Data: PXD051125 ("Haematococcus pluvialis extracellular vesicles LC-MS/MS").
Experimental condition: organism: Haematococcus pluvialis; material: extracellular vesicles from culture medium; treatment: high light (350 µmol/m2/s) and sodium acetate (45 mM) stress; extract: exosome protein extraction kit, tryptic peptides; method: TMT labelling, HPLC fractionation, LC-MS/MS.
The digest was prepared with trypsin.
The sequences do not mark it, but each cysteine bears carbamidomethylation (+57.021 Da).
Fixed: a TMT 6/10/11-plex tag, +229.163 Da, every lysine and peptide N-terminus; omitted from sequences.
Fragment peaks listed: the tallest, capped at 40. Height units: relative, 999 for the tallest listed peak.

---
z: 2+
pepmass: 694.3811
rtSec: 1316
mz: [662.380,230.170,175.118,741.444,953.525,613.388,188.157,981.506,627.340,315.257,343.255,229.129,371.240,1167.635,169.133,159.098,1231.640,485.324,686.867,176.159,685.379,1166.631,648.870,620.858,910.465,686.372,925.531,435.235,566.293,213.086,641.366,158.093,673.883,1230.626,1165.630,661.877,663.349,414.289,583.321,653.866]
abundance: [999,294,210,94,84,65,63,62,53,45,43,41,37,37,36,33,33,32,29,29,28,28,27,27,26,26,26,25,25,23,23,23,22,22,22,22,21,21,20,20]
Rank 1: LAAQQPDM[Oxidation]LR [99%]
Modified residues: oxidation on M8; Elemental formula: C56[13C]4H103N16[15N]O18S; Theoretical neutral mass: 1386.7492 Da; Precursor mass error: -1.1 ppm; Explained intensity: 75%; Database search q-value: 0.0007
Interpreted peaks: {"662.380": "precursor-CH4SO++", "230.170": "tag ion", "175.118": "y1", "741.444": "b5", "953.525": "b7", "613.388": "b4", "981.506": "y9-CH4SO", "315.257": "a1", "343.255": "b1", "371.240": "y3-CH4SO", "485.324": "b3", "685.379": "precursor-H2O++", "925.531": "a7", "435.235": "y3", "158.093": "y1-NH3", "414.289": "b2", "583.321": "y5-CH4SO"}